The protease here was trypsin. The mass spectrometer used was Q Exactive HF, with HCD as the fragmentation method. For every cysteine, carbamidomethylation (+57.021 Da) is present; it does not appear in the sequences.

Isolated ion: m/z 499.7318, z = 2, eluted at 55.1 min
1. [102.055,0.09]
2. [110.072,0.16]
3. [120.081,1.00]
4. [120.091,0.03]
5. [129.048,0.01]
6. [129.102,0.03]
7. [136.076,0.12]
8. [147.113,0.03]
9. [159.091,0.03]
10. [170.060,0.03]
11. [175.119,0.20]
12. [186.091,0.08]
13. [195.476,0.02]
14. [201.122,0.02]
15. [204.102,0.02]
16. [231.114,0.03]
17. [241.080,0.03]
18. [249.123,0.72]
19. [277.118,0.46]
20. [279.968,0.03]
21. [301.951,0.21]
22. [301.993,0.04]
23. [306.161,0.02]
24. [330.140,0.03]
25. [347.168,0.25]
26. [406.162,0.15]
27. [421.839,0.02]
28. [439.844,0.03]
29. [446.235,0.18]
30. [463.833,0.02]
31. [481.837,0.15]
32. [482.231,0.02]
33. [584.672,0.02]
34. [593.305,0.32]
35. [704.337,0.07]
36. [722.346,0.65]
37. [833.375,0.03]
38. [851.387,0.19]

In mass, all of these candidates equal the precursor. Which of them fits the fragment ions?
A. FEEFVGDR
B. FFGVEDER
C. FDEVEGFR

Answer: A
b and y ion matches: 8 for A, 2 for B and 2 for C.

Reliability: 0.99
Marked peaks: imm E (102.055), imm F (120.081), y(1) (175.119), a(2) (249.123), b(2) (277.118), y(3)-NH3 (330.140), y(3) (347.168), b(3) (406.162), y(4) (446.235), y(5) (593.305), y(6)-H2O (704.337), y(6) (722.346), y(7)-H2O (833.375), y(7) (851.387)